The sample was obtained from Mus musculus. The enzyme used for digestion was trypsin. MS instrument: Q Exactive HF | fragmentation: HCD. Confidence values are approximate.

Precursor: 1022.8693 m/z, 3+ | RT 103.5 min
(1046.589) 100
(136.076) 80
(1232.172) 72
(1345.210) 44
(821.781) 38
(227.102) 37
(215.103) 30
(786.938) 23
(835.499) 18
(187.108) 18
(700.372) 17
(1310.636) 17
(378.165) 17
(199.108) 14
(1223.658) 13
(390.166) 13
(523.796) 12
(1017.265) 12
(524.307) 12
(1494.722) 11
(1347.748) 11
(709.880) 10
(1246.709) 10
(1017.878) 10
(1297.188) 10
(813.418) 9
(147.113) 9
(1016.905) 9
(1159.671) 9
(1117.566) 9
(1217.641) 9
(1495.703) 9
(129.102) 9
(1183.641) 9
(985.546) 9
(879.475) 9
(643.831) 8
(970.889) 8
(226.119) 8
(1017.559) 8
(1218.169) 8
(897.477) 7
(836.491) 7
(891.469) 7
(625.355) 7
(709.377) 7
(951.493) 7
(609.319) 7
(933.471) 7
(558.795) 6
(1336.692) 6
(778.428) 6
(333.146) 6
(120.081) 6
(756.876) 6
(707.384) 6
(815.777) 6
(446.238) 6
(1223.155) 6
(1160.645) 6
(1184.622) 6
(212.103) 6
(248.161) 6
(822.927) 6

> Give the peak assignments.
mz,ion
129.102,y1-18
136.076,imm. Y
147.113,y1
187.108,a2
199.108,internal TP
212.103,internal PN
215.103,b2
226.119,internal PQ
227.102,internal PE
248.161,y2
378.165,b3
390.166,internal YPE
523.796,y9(2+)
524.307,y4
625.355,y5
778.428,y14-17(2+)
786.938,y14(2+)
835.499,y7
951.493,y26(3+)
1046.589,y9
1159.671,y10
1183.641,y22(2+)
1223.155,y23-18(2+)
1223.658,y23-17(2+)
1232.172,y23(2+)
1246.709,y11
1310.636,b12
1336.692,y25-17(2+)
1345.210,y25(2+)
1347.748,y12
1494.722,b14

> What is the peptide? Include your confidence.
DVYPEPPSRTPAPSPQTSLPNPITYLTK [confident]